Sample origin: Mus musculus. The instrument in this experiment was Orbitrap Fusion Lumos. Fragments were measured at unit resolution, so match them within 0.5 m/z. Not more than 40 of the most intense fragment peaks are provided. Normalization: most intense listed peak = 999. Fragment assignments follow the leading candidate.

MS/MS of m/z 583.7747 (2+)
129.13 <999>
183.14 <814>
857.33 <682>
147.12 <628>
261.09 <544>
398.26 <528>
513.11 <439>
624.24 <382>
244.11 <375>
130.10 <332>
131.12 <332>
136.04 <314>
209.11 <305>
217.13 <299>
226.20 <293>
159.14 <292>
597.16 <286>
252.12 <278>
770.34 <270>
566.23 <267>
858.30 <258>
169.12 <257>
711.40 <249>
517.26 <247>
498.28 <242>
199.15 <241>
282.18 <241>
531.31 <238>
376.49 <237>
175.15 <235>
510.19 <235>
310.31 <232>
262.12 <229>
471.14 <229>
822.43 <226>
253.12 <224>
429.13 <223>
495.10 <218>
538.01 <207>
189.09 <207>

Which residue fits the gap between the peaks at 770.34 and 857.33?
A residue mass of 87.03, that of serine (S), matches the observed gap of 86.99.

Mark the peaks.
147.12: y1 +K | 261.09: y2 +N | 398.26: y3 +H | 513.11: y4 +D | 770.34: y6 +EQ | 857.33: y7 +S | 429.13: y7 2+ | 129.13: y1-H2O | 244.11: y2-NH3 | 183.14: a2 | 282.18: a3 | 498.28: a5 | 858.30: y7 isotope

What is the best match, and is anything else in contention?
[Ammonia-loss]-QVVSEQDHNK
ID confidence: high, 99%

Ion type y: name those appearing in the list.
y1, y2, y3, y4, y6 and y7.